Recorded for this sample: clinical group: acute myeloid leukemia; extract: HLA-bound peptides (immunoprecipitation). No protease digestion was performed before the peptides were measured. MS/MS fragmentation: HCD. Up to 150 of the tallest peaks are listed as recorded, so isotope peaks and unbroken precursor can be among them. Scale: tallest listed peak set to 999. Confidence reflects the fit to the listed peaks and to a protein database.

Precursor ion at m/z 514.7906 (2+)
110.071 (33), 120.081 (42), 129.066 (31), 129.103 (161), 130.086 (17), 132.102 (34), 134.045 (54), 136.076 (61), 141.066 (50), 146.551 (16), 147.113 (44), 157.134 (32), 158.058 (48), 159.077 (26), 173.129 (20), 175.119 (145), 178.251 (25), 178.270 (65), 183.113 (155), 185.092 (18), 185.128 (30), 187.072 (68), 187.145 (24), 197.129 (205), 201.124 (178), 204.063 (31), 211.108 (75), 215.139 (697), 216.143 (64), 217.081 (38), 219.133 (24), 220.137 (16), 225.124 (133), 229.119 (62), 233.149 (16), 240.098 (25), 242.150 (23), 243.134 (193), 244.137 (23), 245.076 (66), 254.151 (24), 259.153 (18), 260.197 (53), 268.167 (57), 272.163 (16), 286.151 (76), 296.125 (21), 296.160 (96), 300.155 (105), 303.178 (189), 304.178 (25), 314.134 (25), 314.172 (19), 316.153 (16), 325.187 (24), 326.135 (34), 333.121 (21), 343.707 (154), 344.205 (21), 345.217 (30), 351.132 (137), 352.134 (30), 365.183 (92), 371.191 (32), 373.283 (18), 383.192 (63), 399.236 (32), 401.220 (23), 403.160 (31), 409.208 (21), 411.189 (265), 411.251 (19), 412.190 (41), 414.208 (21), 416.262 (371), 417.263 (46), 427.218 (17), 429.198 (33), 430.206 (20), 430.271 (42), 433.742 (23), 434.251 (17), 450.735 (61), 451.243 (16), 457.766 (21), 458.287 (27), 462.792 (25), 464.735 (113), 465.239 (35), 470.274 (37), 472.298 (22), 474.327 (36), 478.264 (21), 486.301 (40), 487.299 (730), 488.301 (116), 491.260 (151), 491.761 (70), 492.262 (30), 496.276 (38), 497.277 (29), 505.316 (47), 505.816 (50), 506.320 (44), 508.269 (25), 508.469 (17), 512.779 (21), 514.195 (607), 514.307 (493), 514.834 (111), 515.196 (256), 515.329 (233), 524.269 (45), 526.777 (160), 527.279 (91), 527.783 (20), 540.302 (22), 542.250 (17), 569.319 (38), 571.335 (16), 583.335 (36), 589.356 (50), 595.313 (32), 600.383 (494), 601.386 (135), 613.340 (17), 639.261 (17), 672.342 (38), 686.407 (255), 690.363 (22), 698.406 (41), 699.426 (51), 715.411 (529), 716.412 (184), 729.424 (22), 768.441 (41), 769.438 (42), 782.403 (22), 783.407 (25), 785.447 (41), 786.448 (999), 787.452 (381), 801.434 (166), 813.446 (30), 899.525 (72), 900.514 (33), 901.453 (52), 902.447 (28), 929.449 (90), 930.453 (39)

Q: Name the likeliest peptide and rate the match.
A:
1) ELADLAIQR (confidence 0.99)

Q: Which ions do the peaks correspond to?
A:
ion	m/z
internal LA-CO	157.134
internal AD-CO	159.077
y1+	175.119
internal LA	185.128
internal AD	187.072
a2+	215.139
a2+ M+1	216.143
b2-H2O+	225.124
internal IQ	242.150
b2+	243.134
b2+ M+1	244.137
y2-NH3+	286.151
b3-H2O+	296.160
internal LAD	300.155
y2+	303.178
b3+	314.172
internal ADLA	371.191
y3-NH3+	399.236
b4-H2O+	411.189
b4-H2O+ M+1	412.190
y3+	416.262
y3+ M+1	417.263
b4+	429.198
y4-NH3+	470.274
y4+	487.299
y4+ M+1	488.301
b5-H2O+	524.269
b6-H2O+	595.313
y5+	600.383
y5+ M+1	601.386
y6+	715.411
y6+ M+1	716.412
y7-H2O+	768.441
y7+	786.448
y7+ M+1	787.452
y8+	899.525
Probable second peptide in the scan: EVDPDTILK/2 at m/z 515.28, with y1+ 147.113, b2+ 229.119, y2+ 260.197, y3+ 373.283, y4+ 474.327, y5+ 589.356, y6+ 686.407, y7+ 801.434